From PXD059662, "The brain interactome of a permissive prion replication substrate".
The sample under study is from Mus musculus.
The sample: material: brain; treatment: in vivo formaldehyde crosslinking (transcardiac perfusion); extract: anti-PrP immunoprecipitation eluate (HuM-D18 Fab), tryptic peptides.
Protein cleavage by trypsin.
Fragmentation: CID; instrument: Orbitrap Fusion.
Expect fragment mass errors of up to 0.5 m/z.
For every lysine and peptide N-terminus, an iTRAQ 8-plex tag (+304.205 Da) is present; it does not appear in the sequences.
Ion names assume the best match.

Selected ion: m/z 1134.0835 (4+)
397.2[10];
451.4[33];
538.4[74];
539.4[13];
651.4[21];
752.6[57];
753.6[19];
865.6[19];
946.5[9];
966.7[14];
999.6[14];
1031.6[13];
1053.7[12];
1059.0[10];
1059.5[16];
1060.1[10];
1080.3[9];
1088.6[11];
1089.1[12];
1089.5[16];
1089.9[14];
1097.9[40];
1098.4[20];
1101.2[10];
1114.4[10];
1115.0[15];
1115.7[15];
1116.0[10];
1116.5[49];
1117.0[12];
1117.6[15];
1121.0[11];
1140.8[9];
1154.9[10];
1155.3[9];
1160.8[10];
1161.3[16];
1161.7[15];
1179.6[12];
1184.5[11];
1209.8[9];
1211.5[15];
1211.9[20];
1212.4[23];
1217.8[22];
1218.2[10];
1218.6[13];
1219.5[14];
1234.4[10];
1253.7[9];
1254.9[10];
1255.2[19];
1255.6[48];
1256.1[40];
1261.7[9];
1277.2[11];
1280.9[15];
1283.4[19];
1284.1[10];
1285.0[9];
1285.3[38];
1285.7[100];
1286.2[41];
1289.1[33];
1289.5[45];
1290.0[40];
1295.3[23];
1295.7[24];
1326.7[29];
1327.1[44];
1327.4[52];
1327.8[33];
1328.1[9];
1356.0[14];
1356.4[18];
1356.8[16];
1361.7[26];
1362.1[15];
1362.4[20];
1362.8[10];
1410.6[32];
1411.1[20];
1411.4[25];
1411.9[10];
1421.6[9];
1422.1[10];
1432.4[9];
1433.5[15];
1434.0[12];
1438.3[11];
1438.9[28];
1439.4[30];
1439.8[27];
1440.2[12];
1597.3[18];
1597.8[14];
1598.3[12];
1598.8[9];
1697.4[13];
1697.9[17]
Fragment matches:
451.4  y1 +K
538.4  y2 +S
651.4  y3 +L
752.6  y4 +T
865.6  y5 +L
966.7  y6 +T
1053.7  y7 +S
1140.8  y8 +S
1253.7  y9 +L
1285.3  y18 2+
946.5  b6
1597.3  b24 2+
1697.4  b26 2+ +SL
539.4  y2 isotope
753.6  y4 isotope
Peptide candidates: {"VDN(+0.98)ALQSGNSQESVTEQDSKDSTYSLSSTLTLSK": 0.25, "VDNALQ(+0.98)SGNSQESVTEQDSKDSTYSLSSTLTLSK": 0.20, "VDNALQSGNSQESVTEQ(+0.98)DSKDSTYSLSSTLTLSK": 0.15, "VDNALQSGNSQ(+0.98)ESVTEQDSKDSTYSLSSTLTLSK": 0.10, "anything else": 0.30}
Precursor neutral mass: 4532.305 Da